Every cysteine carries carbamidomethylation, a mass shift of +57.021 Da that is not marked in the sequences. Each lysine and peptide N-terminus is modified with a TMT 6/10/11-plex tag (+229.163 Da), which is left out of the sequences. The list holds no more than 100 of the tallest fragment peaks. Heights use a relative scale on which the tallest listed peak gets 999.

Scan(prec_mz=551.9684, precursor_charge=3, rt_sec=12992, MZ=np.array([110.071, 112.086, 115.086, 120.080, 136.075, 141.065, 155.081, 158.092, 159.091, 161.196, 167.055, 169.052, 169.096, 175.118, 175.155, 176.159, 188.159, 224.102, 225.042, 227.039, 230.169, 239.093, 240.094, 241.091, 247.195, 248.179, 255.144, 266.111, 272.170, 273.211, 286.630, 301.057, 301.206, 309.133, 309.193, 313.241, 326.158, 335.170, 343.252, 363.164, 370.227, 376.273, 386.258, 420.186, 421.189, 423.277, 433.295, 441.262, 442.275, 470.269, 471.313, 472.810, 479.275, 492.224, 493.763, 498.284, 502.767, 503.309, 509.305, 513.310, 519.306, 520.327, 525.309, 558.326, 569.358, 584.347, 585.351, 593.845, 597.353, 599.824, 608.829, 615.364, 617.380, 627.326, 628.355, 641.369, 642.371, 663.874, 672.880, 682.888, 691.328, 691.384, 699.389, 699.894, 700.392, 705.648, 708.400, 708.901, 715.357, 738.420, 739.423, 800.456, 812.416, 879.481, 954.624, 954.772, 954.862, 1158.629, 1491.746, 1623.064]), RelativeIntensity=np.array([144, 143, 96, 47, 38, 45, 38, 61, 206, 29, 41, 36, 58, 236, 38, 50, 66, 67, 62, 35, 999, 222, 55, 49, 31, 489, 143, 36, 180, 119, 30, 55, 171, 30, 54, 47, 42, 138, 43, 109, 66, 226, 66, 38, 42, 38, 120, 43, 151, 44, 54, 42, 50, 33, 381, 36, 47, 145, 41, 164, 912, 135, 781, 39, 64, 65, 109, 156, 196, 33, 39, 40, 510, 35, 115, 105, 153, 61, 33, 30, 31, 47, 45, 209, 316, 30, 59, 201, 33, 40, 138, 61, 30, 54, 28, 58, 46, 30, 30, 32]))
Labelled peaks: 376.273 -> y1; 433.295 -> y2; 520.327 -> y3; 617.380 -> y4; 309.193 -> y4^2+; 558.326 -> y8^2+; 593.845 -> y9^2+; 301.206 -> b1; 628.355 -> y10-98^2+; 370.227 -> b2-98; 441.262 -> b3-98; 498.284 -> b4-98; 597.353 -> b5-98; 470.269 -> b7-98^2+; 273.211 -> a1; 519.306 -> parent-98^3+; 112.086 -> R-17 immonium; 159.091 -> W immonium; 230.169 -> intact tag
Peptide call: AS(+79.97)AGVWRPSGK
Estimated probability: 99%
Mods: phosphorylation on S2 | Elemental formula: C65[13C]8H119N18[15N]2O21P | Error: +1.7 ppm | Intensity explained: 37% | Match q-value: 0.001 | Observed mass: 1652.883 Da | Order not fixed by the main ion series: G4-R7

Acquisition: Source species: Chlamydomonas reinhardtii. Recorded for this sample: method: TMT 6-plex, Q Exactive Plus. Digestion: trypsin. The fragmentation method was HCD.